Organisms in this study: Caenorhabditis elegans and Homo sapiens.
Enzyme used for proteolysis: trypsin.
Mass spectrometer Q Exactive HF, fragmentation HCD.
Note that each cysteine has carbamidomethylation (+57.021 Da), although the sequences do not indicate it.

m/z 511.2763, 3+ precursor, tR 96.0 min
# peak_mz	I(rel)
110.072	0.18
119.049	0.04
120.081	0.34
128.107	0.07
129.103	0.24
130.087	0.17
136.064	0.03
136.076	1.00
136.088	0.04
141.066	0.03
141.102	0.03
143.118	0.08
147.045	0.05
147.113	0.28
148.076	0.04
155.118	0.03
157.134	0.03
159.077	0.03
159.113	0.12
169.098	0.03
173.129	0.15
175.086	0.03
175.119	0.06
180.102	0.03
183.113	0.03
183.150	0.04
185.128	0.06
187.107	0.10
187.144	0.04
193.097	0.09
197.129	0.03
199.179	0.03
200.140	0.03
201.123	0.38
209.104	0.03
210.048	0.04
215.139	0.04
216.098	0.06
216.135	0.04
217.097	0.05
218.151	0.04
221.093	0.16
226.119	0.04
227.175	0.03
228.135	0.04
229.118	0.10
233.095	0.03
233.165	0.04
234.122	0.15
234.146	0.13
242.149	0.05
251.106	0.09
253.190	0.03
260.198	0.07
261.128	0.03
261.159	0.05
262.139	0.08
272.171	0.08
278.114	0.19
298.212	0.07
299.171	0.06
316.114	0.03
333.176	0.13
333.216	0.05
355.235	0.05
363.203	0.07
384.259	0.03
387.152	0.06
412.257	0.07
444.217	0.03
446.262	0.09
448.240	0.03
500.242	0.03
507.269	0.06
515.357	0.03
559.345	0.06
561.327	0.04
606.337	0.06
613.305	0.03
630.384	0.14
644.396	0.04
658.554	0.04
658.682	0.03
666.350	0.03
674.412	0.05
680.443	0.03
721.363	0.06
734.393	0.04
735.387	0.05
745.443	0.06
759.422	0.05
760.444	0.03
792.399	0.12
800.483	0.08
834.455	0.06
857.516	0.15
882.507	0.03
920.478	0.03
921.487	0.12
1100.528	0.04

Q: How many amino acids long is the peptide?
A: Number of residues: 14.

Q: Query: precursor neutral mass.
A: The expression (m/z − 1.00728) × 3 evaluates to 1530.807 Da.

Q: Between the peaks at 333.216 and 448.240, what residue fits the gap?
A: The distance between the peaks is 115.024, which fits the residue mass of aspartate (D), 115.027.

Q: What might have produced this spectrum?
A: VTNTSFHAILDVSK
Estimated confidence: confident, 99%
Other possibilities: -

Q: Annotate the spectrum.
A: 110.072 immonium H, 120.081 immonium F, 129.103 y1-H2O, 130.087 y1-NH3, 147.113 y1, 173.129 a2, 183.113 b2-H2O, 201.123 b2, 216.135 y2-H2O, 234.146 y2, 298.212 AIL internal, 333.216 y3, 448.240 y4, 561.327 y5, 666.350 y12++, 674.412 y6, 745.443 y7, 882.507 y8